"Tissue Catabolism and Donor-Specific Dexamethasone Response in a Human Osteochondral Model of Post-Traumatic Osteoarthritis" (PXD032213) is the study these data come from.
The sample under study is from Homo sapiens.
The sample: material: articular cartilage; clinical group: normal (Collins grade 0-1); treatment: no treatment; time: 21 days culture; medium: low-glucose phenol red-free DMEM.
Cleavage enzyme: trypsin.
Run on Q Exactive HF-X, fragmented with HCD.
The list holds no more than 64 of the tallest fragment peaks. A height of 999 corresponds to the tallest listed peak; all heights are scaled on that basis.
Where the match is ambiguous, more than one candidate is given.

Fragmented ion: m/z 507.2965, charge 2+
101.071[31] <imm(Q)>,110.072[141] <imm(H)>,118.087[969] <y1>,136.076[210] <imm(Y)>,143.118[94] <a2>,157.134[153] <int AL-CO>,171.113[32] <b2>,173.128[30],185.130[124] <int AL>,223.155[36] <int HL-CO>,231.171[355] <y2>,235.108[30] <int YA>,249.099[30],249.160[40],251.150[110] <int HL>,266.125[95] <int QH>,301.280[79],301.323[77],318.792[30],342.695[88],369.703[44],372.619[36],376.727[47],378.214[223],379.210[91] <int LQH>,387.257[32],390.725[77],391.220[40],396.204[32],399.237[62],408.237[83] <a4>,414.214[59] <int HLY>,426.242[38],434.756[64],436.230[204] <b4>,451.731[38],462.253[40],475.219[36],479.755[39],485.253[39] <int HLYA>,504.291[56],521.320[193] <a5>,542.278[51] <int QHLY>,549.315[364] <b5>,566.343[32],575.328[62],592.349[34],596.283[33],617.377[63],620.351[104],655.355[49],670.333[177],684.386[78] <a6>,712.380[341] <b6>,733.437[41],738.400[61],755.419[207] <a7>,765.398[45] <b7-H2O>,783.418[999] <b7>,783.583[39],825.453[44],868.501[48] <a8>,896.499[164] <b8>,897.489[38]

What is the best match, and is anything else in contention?
GLQHLYALV
Conf.: secure

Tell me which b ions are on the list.
b2, b4, b5, b6, b7 and b8.

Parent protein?
Biglycan (BGN, P21810), residues 112 to 120.

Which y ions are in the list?
y1 and y2.

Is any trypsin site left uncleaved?
No.